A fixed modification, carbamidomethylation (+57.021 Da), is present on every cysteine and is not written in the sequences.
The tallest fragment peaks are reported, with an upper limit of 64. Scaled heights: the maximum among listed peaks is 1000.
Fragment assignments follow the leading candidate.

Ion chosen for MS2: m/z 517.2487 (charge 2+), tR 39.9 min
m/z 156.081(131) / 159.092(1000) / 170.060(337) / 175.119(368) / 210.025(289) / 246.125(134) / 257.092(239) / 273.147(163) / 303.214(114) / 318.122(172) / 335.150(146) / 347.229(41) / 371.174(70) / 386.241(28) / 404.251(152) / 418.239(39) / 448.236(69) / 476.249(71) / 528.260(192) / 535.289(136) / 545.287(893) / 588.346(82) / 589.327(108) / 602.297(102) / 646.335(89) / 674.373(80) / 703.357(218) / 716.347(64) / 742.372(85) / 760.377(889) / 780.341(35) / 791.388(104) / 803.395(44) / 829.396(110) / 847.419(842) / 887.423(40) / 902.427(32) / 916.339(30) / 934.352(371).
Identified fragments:
m/z 175.119: y1
m/z 335.150: y2
m/z 448.236: y3
m/z 545.287: y4
m/z 273.147: y4^2+
m/z 646.335: y5
m/z 703.357: y6
m/z 760.377: y7
m/z 318.122: y2-NH3
m/z 528.260: y4-NH3
m/z 742.372: y7-H2O
m/z 829.396: y8-H2O
m/z 246.125: a2
m/z 371.174: int. PIC
m/z 159.092: imm W
Proposed peptide: WSGGTPICR
Estimated confidence: near certain
Close rivals: none
Chemical formula: C44H68N14O13S | Theoretical neutral mass: 1032.4811 Da | Error: +1.7 ppm | Matched intensity: 57% | Bond coverage: 7 of 8 | Organism: Salmo salar

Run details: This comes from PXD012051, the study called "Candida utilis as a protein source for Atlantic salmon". The sample was taken from Salmo salar. Experimental condition: material: blood plasma. enzyme=trypsin. Instrument for these spectra: Q Exactive.